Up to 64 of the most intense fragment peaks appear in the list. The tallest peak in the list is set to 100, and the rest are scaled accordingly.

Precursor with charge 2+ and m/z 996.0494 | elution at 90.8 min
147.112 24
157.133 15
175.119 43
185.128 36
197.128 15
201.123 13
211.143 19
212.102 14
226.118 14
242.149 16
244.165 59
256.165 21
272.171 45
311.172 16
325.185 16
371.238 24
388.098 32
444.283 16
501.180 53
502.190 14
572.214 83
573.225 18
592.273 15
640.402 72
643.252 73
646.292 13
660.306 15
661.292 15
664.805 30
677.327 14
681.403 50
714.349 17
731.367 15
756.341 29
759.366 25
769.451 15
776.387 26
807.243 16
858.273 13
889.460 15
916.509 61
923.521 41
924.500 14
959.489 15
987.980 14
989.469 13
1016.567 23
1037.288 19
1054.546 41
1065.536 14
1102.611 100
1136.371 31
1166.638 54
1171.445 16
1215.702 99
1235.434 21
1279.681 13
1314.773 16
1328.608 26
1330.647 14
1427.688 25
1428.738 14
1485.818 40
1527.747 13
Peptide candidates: {"IAASYGNVISVFEPVSLPK": "very high, 99%"}
Modifications: none | Formula: C93H147N21O27 | Theoretical neutral mass: 1990.0775 Da | Matched intensity: 38% | Source protein: DmX-like protein 1 (Dmxl1, Q6PNC0) | Species: Mus musculus | Precursor neutral mass: 1990.084 Da
Assigned peaks: {"147.112": "y1", "157.133": "a2", "185.128": "b2", "244.165": "y2", "256.165": "b3", "325.185": "b4-H2O", "444.283": "y4", "640.402": "y6", "660.306": "b7-NH3", "677.327": "b7", "759.366": "b8-NH3", "769.451": "y7", "776.387": "b8", "916.509": "y8", "959.489": "b10-NH3", "1102.611": "y10", "1215.702": "y11", "1314.773": "y12", "1485.818": "y14"}
Likely also present: AVYLGELSHDQDVVEYIMNQPNVVPR (3+), giving y1 175.119, y2 272.171, y3 371.238, y6 681.403, y9 1054.546, b12 1328.608

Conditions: The sample was sourced from Mus musculus. Sample conditions: strain: C57BL/6; material: jejunum enterocytes. Proteins were proteolysed with trypsin. The peptide ions were fragmented by HCD.